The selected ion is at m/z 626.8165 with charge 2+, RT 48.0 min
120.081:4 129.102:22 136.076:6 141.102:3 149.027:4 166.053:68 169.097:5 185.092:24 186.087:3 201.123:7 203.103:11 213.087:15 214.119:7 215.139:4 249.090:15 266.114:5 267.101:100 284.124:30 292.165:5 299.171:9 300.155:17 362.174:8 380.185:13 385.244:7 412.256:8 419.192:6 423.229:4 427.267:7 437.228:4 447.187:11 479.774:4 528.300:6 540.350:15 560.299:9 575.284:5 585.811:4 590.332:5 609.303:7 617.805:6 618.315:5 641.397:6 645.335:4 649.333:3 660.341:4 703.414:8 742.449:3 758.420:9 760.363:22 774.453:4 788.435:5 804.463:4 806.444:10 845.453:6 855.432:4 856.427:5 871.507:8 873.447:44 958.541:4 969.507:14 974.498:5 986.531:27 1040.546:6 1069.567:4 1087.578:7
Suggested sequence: DPAYKGQILTM(+15.99) [99%]
Error: +1.2 ppm
Intensity explained: 77%
Bond coverage: 8 of 10
Measured neutral mass: 1251.618 Da
Peak annotations: y1 (166.053); y2 (267.101); y3 (380.185); y7 (806.444); y8 (969.507); y9 (1040.546); b2 (213.087); b3 (284.124); b4 (447.187); b5 (575.284); b7 (760.363); b8 (873.447); b8++ (437.228); b9 (986.531); b10 (1087.578); y2-CH4SO (203.103); y2-H2O (249.090); y3-H2O (362.174); y6-H2O (660.341); y7-CH4SO (742.449); y7-H2O (788.435); y10-H2O++ (560.299); b3-H2O (266.114); b8-H2O (855.432); b8-NH3 (856.427); b10-H2O (1069.567); a2 (185.092); a4 (419.192); a8 (845.453); a9 (958.541); prec-H2O++ (617.805); internal PA-CO (141.102); internal PA (169.097); internal GQ (186.087); internal LT (215.139); internal YK (292.165); internal GQI (299.171); internal GQIL (412.256); internal KGQI (427.267); internal PAYKGQ (645.335); imm. Y (136.076)

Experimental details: The sample is from Homo sapiens. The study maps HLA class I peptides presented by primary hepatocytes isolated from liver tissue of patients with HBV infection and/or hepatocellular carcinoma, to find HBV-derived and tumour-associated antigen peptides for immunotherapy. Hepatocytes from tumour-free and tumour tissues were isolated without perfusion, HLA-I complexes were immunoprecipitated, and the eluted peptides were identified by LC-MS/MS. The sample: extract: HLA-I bound peptides (immunoprecipitation). Measurement was carried out with no protease digestion. Spectra from Orbitrap Fusion Lumos, fragmentation method HCD.